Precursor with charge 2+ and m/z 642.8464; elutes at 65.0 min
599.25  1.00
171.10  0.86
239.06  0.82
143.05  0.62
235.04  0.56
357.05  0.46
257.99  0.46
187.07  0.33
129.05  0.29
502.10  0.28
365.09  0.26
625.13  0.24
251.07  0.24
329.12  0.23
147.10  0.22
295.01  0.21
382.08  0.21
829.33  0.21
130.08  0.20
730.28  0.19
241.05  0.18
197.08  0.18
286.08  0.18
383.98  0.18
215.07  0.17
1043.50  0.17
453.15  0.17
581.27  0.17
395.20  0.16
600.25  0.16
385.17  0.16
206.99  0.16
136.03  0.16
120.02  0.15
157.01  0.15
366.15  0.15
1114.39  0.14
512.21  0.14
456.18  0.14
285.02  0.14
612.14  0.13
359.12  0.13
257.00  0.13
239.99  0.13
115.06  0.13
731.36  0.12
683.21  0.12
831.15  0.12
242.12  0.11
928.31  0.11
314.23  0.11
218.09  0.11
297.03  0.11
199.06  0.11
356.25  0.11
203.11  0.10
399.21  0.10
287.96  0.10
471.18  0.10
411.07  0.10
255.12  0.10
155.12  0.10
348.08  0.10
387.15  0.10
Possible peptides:
1) VAADVVMPHFAK - almost certain, 99%
PTMs: none
Molecular formula: C59H93N15O15S
Bond coverage: 10 of 11
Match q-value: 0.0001
Protein: Uncharacterized protein ORF79 (ORF79, F1D1A1)
Position in protein: 35-46
Neutral mass: 1283.678 Da
Order taken from the database: V1-A2
Peak annotations: 147.10 [y1]; 218.09 [y2]; 365.09 [y3]; 502.10 [y4]; 599.25 [y5]; 730.28 [y6]; 829.33 [y7]; 928.31 [y8]; 1043.50 [y9]; 1114.39 [y10]; 171.10 [b2]; 357.05 [b4]; 456.18 [b5]; 129.05 [y1-H2O]; 348.08 [y3-NH3]; 581.27 [y5-H2O]; 143.05 [a2]; 329.12 [a4]; 120.02 [immonium F]; 600.25 [y5 iso1]

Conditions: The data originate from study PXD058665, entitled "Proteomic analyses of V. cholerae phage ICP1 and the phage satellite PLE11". The study's record names Vibrio cholerae O1 biovar El Tor str. N16961 and Vibrio phage ICP1_2006_E. Sample conditions: strain: ICP1_2006_Dha_E deltaCRISPR deltacas2-3; material: purified ICP1 virions; genotype: PLE-negative host; treatment: infection with ICP1_2006_Dha_E deltaCRISPR deltacas2-3 at MOI 2.5. The sample was digested using trypsin. Instrument = Orbitrap Fusion Lumos; fragmentation = HCD. Fragment masses are of low resolution, good to about 0.5 m/z.